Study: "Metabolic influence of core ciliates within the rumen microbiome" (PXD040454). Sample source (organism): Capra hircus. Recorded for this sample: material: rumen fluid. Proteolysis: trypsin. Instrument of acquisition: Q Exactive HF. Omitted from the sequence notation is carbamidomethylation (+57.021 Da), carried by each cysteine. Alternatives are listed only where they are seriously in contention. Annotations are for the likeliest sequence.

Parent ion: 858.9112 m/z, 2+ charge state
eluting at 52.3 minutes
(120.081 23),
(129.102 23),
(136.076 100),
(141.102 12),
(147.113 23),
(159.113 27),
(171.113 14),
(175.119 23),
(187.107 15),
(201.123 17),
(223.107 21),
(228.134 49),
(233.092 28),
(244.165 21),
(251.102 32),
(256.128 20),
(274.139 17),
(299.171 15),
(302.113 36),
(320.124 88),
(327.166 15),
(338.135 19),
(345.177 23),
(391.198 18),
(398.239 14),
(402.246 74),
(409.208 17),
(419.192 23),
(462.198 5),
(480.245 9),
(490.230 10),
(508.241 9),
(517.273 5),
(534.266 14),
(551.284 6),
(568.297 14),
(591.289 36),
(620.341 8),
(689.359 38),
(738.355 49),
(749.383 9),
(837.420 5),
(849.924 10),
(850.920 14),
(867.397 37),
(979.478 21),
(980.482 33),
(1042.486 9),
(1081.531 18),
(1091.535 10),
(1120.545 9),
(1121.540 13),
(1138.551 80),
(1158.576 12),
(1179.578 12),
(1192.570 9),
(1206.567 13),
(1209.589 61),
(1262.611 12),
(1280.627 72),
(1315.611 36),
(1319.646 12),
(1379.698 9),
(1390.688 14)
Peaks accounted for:
- 136.08: imm(Y)
- 320.12: b3-H2O
- 1138.55: y10
- 1280.63: y12
- 1209.59: y11
- 738.36: y6
- 867.40: y7
- 591.29: y5
- 980.48: y8
- 251.10: b2
- 233.09: b2-H2O
- 159.11: int(SV-CO)
- 419.19: b4-H2O
- 147.11: y1
- 129.10: y1-H2O
- 345.18: int(SSVA)
- 120.08: imm(F)
- 979.48: b10
- 223.11: a2
- 256.13: int(SSV-H2O)
- 338.14: b3
- 1081.53: y9
- 274.14: int(SSV)
- 299.17: int(VAAG)
- 187.11: int(SV)
- 171.11: int(VA)
- 534.27: y4
- 1262.61: y12-H2O
- 490.23: b5-H2O
- 1192.57: y11-NH3
- 1120.55: y10-H2O
- 480.25: a5
- 1379.70: y13
- 508.24: b5
Top hit: YSSVAAGTLEFGNSWK [90%]
Mods: none
Molecular formula: C78H113N19O25
Precursor error: -4.5 ppm
Backbone bonds with an ion: 12 of 15
Taxon: Capra hircus
Precursor neutral mass: 1715.808 Da
Stretches of unproven order: Y1-S2, N13-W15